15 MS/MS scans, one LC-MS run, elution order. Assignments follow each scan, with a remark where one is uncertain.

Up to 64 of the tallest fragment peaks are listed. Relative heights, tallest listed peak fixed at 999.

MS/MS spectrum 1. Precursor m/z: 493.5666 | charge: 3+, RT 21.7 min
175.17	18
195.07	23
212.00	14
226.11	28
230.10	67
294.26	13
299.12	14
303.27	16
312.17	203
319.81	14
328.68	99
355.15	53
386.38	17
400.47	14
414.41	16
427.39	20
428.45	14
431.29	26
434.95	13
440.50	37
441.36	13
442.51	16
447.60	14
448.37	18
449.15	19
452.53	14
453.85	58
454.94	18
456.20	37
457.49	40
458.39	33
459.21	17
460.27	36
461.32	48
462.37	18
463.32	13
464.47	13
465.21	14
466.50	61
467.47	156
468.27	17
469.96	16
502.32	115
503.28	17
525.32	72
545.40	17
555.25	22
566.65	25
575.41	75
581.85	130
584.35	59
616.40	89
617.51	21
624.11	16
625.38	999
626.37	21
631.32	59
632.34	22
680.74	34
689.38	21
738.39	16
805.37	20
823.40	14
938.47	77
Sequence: TQSIYDDTKN(deam)HR - high, 99%
Identified fragments:
  312.17 y2 +HR
  555.25 y4 +KN(deam)
  328.68 y5++ +T
  525.32 y8++ +YDD
  581.85 y9++ +I
  625.38 y10++ +S
  689.38 y11++ +Q
  230.10 b2 +TQ
  584.35 b10++
  616.40 y10-H2O++

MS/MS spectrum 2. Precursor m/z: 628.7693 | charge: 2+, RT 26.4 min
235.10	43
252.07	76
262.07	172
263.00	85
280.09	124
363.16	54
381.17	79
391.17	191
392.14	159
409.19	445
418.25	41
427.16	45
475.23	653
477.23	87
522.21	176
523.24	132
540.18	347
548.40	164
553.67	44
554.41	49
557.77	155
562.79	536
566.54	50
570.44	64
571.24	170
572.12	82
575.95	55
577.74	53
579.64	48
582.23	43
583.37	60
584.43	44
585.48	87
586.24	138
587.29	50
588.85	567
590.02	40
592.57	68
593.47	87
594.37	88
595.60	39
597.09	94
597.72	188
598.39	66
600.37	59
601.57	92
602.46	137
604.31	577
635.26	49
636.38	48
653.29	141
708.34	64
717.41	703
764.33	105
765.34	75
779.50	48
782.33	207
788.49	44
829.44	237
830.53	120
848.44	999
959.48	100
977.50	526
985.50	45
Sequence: (fo)-NHEMLEGNER - fairly high, 85%
Identified fragments:
  418.25 y3 +NER
  475.23 y4 +G
  604.31 y5 +E
  717.41 y6 +L
  848.44 y7 +M
  977.50 y8 +E
  557.77 y9++ +H
  280.09 b2 +(fo)-NH
  409.19 b3 +E
  540.18 b4 +M
  653.29 b5 +L
  782.33 b6 +E
  477.23 b8++ +GN
  586.24 y5-H2O
  959.48 y8-H2O
  262.07 b2-H2O
  391.17 b3-H2O
  522.21 b4-H2O
  635.26 b5-H2O
  764.33 b6-H2O
  252.07 a2
  381.17 a3

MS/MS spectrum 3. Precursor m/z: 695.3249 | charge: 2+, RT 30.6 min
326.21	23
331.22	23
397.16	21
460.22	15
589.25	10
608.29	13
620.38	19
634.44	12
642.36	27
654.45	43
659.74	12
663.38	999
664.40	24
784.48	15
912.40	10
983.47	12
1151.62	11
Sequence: (fo)-SPLAQM(ox)EEERR - very low, 35%
Identified fragments:
  331.22 y2 +RR
  460.22 y3 +E
  589.25 y4 +E
  326.21 b3 +(fo)-SPL
  397.16 b4 +A
  654.45 b6-H2O
  912.40 b8-H2O

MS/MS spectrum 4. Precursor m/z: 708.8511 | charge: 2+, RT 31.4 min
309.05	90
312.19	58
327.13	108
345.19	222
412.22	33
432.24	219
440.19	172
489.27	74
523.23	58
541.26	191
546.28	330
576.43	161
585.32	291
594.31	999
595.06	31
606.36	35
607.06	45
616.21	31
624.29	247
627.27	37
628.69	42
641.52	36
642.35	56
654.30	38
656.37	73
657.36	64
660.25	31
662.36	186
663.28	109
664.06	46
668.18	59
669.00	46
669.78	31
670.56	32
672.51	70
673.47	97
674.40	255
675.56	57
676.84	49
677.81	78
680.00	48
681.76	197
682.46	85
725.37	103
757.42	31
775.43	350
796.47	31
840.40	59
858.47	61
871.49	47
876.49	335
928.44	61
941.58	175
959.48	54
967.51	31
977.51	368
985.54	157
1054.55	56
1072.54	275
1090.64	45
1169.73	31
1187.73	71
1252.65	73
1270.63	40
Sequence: (fo)-GGSPLTTTQGGSPTK - medium, 80%; alternatively GGS(fo)PLTTTQGGSPTK - very low, 5%
The site of the modification is ambiguous.
Identified fragments, taking the likeliest candidate:
  345.19 y3 +PTK
  432.24 y4 +S
  489.27 y5 +G
  546.28 y6 +G
  674.40 y7 +Q
  775.43 y8 +T
  876.49 y9 +T
  977.51 y10 +T
  1090.64 y11 +L
  1187.73 y12 +P
  594.31 y12++
  327.13 b4
  440.19 b5 +L
  541.26 b6 +T
  642.35 b7 +T
  871.49 b9 +TQ
  928.44 b10 +G
  985.54 b11 +G
  1072.54 b12 +S
  1270.63 b14 +PT
  656.37 y7-H2O
  757.42 y8-H2O
  858.47 y9-H2O
  959.48 y10-H2O
  585.32 y12-H2O++
  309.05 b4-H2O
  523.23 b6-H2O
  624.29 b7-H2O
  725.37 b8-H2O
  967.51 b11-H2O
  1054.55 b12-H2O
  1252.65 b14-H2O
  412.22 a5
  675.56 y7 13C

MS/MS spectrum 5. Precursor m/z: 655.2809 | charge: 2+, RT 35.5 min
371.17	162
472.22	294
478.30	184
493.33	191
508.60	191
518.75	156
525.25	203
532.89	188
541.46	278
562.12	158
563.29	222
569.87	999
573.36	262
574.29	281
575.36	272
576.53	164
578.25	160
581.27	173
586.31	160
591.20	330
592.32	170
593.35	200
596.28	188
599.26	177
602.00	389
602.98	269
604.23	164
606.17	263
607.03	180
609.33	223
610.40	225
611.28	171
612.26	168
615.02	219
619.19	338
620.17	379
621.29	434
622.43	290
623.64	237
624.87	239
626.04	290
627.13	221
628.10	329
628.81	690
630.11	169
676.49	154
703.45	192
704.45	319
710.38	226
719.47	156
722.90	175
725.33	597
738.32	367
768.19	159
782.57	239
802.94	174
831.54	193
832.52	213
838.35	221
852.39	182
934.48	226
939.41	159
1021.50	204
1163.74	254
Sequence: (fo)-NIDSNPYDTDK - low, 40%
Identified fragments:
  478.30 y4
  738.32 y6 +PY
  852.39 y7 +N
  939.41 y8 +S
  371.17 b3 +(fo)-NID
  832.52 b7

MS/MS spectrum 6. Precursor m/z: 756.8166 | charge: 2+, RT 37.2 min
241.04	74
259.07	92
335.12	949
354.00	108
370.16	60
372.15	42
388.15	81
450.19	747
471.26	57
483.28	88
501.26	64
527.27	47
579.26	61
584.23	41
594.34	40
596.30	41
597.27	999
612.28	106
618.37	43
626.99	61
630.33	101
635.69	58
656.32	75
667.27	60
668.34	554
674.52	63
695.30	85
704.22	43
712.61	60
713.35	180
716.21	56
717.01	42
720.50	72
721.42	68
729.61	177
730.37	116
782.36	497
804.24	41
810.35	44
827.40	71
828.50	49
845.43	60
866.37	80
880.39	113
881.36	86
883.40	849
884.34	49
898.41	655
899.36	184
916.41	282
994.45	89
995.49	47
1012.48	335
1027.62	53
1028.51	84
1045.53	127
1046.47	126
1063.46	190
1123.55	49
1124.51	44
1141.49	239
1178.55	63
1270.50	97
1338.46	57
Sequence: ELEEETNAFN(deam)C(cam)R - high, 99%
Identified fragments:
  335.12 y2 +C(cam)R
  450.19 y3 +N(deam)
  597.27 y4 +F
  668.34 y5 +A
  782.36 y6 +N
  883.40 y7 +T
  1012.48 y8 +E
  1141.49 y9 +E
  1270.50 y10 +E
  635.69 y10++
  372.15 b3 +ELE
  501.26 b4 +E
  630.33 b5 +E
  845.43 b7 +TN
  916.41 b8 +A
  1063.46 b9 +F
  1178.55 b10 +N(deam)
  1338.46 b11 +C(cam)
  579.26 y4-H2O
  866.37 y7-NH3
  994.45 y8-H2O
  1123.55 y9-H2O
  483.28 b4-H2O
  612.28 b5-H2O
  713.35 b6-H2O
  827.40 b7-H2O
  898.41 b8-H2O
  1045.53 b9-H2O
  884.34 y7 13C

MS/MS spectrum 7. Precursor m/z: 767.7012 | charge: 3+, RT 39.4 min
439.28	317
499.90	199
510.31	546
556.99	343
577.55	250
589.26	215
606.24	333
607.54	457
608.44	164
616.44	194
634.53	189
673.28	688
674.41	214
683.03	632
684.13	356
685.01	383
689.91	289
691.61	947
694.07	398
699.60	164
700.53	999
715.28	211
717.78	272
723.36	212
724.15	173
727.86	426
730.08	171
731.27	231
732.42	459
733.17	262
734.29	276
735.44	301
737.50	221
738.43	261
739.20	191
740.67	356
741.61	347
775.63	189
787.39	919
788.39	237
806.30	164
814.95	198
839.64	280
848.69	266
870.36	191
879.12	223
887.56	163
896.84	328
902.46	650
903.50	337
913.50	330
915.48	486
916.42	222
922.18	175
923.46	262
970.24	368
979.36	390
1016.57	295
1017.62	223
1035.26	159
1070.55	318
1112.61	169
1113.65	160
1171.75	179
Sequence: NTQN(deam)FKPAPATNTQNYATYR - low, 50%; alternatively N(deam)TQNFKPAPATNTQNYATYR - low, 40%; alternatively NTQ(deam)NFKPAPATNTQNYATYR - very low, 10%
The site of the modification is ambiguous.
Identified fragments, taking the likeliest candidate:
  439.28 y3 +TYR
  510.31 y4 +A
  673.28 y5 +Y
  787.39 y6 +N
  915.48 y7 +Q
  1016.57 y8 +T
  616.44 y10++ +TN
  700.53 y12++ +PA
  848.69 y15++ +KPA
  922.18 y16++ +F
  979.36 y17++ +N(deam)
  606.24 b5
  734.29 b6 +K
  902.46 b8 +PA
  1070.55 b10 +PA
  694.07 b13++ +TNT
  814.95 b15++ +QN
  896.84 b16++ +Y
  589.26 b5-NH3
  634.53 b12-H2O++
  887.56 b16-H2O++
  674.41 y5 13C
  788.39 y6 13C
  903.50 b8 13C
  916.42 y7 13C
  1017.62 y8 13C

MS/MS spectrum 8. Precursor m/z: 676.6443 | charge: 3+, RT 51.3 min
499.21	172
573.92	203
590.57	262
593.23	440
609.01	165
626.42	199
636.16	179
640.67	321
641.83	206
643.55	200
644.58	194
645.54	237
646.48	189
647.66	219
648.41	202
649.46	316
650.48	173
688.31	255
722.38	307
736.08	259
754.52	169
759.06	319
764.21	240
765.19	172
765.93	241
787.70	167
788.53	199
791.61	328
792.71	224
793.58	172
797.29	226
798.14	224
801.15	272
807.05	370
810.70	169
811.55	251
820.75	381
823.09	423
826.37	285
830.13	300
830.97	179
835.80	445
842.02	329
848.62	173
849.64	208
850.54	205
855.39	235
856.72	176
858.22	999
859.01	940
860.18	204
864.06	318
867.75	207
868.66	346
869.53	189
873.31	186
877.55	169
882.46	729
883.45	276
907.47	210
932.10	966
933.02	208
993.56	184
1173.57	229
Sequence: (fo)-HFADKVEYQC(cam)EGFLEK - fairly high, 85%
Identified fragments:
  593.23 y5
  722.38 y6 +E
  882.46 y7 +C(cam)
  1173.57 y9 +YQ
  823.09 y13++
  858.22 y14++ +A
  932.10 y15++ +F
  499.21 b4
  855.39 b7 +KVE
  573.92 b9++ +YQ
  820.75 b13++
  883.45 y7 13C

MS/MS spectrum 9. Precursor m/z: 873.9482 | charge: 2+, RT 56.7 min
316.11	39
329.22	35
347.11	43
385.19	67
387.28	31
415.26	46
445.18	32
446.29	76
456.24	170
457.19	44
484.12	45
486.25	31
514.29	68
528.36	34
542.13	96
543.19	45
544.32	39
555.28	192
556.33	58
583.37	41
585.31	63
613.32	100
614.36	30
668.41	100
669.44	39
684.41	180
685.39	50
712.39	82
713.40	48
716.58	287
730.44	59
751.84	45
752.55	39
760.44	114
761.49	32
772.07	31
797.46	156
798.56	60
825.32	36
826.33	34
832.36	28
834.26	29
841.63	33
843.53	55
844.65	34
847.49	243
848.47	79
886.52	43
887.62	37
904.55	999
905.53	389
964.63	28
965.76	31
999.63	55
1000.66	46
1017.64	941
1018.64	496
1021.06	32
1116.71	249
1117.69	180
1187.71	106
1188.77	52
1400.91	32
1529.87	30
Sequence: ES(fo)APFAVIGSNTVVEAK - low, 55%; alternatively (fo)-ESAPFAVIGSNTVVEAK - very low, 30%
The site of the modification is ambiguous.
Identified fragments, taking the likeliest candidate:
  347.11 y3 +EAK
  446.29 y4 +V
  760.44 y7 +NTV
  847.49 y8 +S
  904.55 y9 +G
  1017.64 y10 +I
  1116.71 y11 +V
  1187.71 y12 +A
  716.58 y14++ +PF
  316.11 b3 +ES(fo)A
  730.44 b7
  843.53 b8 +I
  1400.91 b14
  1529.87 b15 +E
  329.22 y3-H2O
  528.36 y5-NH3
  886.52 y9-H2O
  999.63 y10-H2O
  613.32 b6-H2O
  712.39 b7-H2O
  385.19 a4
  614.36 b6-H2O 13C
  761.49 y7 13C
  844.65 b8 13C
  848.47 y8 13C
  905.53 y9 13C
  1018.64 y10 13C
  1117.69 y11 13C
  1188.77 y12 13C

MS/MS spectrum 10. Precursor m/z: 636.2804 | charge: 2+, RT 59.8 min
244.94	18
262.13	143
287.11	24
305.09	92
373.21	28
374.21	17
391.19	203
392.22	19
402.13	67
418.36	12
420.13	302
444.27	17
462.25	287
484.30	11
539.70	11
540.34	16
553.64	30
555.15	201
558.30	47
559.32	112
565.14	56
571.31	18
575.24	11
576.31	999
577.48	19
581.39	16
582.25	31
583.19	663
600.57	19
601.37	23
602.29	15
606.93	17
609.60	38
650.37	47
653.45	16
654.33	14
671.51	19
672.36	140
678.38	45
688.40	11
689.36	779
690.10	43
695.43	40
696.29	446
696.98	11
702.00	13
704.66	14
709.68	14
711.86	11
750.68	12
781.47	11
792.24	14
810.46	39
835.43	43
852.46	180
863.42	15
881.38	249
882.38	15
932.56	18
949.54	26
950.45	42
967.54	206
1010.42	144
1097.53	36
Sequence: (fo)-FEDYLNAESR - fairly high, 90%
Identified fragments:
  262.13 y2 +SR
  391.19 y3 +E
  462.25 y4 +A
  576.31 y5 +N
  689.36 y6 +L
  852.46 y7 +Y
  967.54 y8 +D
  305.09 b2 +(fo)-FE
  420.13 b3 +D
  583.19 b4 +Y
  696.29 b5 +L
  810.46 b6 +N
  881.38 b7 +A
  1010.42 b8 +E
  1097.53 b9 +S
  373.21 y3-H2O
  558.30 y5-H2O
  559.32 y5-NH3
  672.36 y6-NH3
  835.43 y7-NH3
  949.54 y8-H2O
  950.45 y8-NH3
  287.11 b2-H2O
  402.13 b3-H2O
  565.14 b4-H2O
  678.38 b5-H2O
  555.15 a4
  577.48 y5 13C
  882.38 b7 13C

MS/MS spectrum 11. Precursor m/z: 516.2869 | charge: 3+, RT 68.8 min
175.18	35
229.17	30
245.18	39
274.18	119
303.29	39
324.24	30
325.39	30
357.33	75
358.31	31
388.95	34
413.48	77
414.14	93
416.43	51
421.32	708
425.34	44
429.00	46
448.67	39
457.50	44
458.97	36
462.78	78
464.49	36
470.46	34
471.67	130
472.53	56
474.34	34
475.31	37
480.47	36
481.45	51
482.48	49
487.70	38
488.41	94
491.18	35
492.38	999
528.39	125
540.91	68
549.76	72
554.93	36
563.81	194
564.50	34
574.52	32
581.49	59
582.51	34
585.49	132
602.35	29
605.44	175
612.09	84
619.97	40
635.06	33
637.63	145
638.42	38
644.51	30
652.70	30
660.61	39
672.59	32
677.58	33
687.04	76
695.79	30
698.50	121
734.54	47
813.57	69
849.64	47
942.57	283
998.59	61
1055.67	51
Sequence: (fo)-KVESLLDELAFVR - low, 50%; alternatively KVES(fo)LLDELAFVR - very low, 35%
The site of the modification is ambiguous.
Identified fragments, taking the likeliest candidate:
  175.18 y1 +R
  274.18 y2 +V
  421.32 y3 +F
  492.38 y4 +A
  605.44 y5 +L
  303.29 y5++
  734.54 y6 +E
  849.64 y7 +D
  425.34 y7++
  585.49 b5
  698.50 b6 +L
  813.57 b7 +D
  942.57 b8 +E
  471.67 b8++
  1055.67 b9 +L
  528.39 b9++
  563.81 b10++ +A
  474.34 y4-H2O
  475.31 y4-NH3
  357.33 a3
  637.63 b11++ or y11-H2O++

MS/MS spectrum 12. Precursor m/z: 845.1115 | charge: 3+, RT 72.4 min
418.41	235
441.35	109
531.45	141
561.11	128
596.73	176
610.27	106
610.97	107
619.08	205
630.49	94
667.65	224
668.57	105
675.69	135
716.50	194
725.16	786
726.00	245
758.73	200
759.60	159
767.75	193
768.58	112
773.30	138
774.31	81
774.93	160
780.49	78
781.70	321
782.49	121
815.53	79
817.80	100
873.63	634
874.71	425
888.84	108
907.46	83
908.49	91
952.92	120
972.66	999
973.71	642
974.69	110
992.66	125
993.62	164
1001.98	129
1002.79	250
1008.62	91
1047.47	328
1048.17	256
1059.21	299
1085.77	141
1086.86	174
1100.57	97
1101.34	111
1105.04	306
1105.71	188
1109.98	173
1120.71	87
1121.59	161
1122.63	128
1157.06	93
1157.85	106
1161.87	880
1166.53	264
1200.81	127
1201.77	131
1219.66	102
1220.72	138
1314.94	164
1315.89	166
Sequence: VILDC(triox)ERDKVNDIVDQVITIGK - fairly high, 85%
Identified fragments:
  418.41 y4
  531.45 y5 +I
  630.49 y6 +V
  758.73 y7 +Q
  873.63 y8 +D
  972.66 y9 +V
  1085.77 y10 +I
  1200.81 y11 +D
  1314.94 y12 +N
  907.46 y16++
  1047.47 y18++ +C(triox)E
  1105.04 y19++ +D
  441.35 b4
  992.66 b8
  1120.71 b9 +K
  561.11 b9++
  1219.66 b10 +V
  667.65 b11++ +N
  725.16 b12++ +D
  781.70 b13++ +I
  888.84 b15++ +VD
  952.92 b16++ +Q
  1001.98 b17++ +V
  1201.77 b10-H2O
  874.71 y8 13C
  973.71 y9 13C

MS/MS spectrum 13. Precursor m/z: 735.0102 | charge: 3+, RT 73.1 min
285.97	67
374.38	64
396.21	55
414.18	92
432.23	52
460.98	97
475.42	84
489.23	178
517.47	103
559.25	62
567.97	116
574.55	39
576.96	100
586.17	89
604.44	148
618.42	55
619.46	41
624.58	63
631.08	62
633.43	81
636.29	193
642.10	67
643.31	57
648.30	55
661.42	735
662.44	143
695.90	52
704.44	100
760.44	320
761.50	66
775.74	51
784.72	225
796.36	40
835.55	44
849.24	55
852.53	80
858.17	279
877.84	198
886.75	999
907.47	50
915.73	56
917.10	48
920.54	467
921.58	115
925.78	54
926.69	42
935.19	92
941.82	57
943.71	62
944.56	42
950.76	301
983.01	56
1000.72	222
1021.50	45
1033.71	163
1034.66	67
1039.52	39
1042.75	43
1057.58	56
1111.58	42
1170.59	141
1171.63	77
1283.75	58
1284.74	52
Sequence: (fo)-STSQGFC(cam)FNILC(cam)VGETGIGK - low, 50%; alternatively S(fo)TSQGFC(cam)FNILC(cam)VGETGIGK - very low, 15%; alternatively STS(fo)QGFC(cam)FNILC(cam)VGETGIGK - very low, 15%; alternatively ST(fo)SQGFC(cam)FNILC(cam)VGETGIGK - very low, 10%
The site of the modification is ambiguous.
Identified fragments, taking the likeliest candidate:
  374.38 y4
  475.42 y5 +T
  604.44 y6 +E
  661.42 y7 +G
  760.44 y8 +V
  920.54 y9 +C(cam)
  460.98 y9++
  1033.71 y10 +L
  517.47 y10++
  631.08 y12++ +NI
  704.44 y13++ +F
  784.72 y14++ +C(cam)
  858.17 y15++ +F
  886.75 y16++ +G
  950.76 y17++ +Q
  432.23 b4
  489.23 b5 +G
  636.29 b6 +F
  796.36 b7 +C(cam)
  1057.58 b9 +FN
  1170.59 b10 +I
  586.17 b10++
  1283.75 b11 +L
  1000.72 b18++
  414.18 b4-H2O
  618.42 b6-H2O
  1039.52 b9-H2O
  576.96 b10-H2O++
  633.43 b11-H2O++
  935.19 b17-H2O++
  662.44 y7 13C
  761.50 y8 13C
  921.58 y9 13C
  1034.66 y10 13C
  1171.63 b10 13C
  1284.74 b11 13C

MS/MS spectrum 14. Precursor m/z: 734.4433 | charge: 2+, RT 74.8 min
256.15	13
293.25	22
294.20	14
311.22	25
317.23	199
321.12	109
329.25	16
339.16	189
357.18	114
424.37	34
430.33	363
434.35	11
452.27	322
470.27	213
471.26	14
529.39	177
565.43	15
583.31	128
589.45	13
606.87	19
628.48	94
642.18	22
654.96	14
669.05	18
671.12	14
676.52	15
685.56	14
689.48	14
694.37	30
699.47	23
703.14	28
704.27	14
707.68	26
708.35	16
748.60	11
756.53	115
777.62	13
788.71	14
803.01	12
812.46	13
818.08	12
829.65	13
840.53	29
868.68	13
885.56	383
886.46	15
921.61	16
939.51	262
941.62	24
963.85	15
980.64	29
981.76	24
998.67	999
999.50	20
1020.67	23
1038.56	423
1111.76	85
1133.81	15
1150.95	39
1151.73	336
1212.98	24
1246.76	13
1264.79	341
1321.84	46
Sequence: (fo)-INTILEQVVILGK - fairly high, 90%
Identified fragments:
  317.23 y3 +LGK
  430.33 y4 +I
  529.39 y5 +V
  628.48 y6 +V
  756.53 y7 +Q
  885.56 y8 +E
  998.67 y9 +L
  1111.76 y10 +I
  1212.98 y11 +T
  357.18 b3 +(fo)-INT
  470.27 b4 +I
  583.31 b5 +L
  840.53 b7 +EQ
  939.51 b8 +V
  1038.56 b9 +V
  1151.73 b10 +I
  1264.79 b11 +L
  1321.84 b12 +G
  980.64 y9-H2O
  339.16 b3-H2O
  452.27 b4-H2O
  694.37 b6-H2O
  1020.67 b9-H2O
  471.26 b4 13C
  886.46 y8 13C
  999.50 y9 13C

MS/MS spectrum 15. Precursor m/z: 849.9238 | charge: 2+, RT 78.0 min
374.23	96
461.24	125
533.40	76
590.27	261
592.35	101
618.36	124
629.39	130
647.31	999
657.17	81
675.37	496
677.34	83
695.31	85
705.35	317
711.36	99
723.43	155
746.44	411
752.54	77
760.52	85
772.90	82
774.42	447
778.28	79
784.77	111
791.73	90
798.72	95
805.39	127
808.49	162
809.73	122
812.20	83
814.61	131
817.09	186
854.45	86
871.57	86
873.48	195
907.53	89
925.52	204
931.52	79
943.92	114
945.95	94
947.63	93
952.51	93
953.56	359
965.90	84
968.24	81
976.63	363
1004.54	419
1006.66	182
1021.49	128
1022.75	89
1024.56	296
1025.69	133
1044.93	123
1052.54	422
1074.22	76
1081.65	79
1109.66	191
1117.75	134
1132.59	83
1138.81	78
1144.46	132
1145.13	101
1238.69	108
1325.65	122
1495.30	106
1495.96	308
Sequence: not identified

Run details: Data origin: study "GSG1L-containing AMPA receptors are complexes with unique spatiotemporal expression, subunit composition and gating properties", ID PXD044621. Species sampled: Rattus norvegicus. Protease used: trypsin. The mass spectrometer was LTQ Orbitrap Elite. Fragment m/z values are accurate only to about 0.5.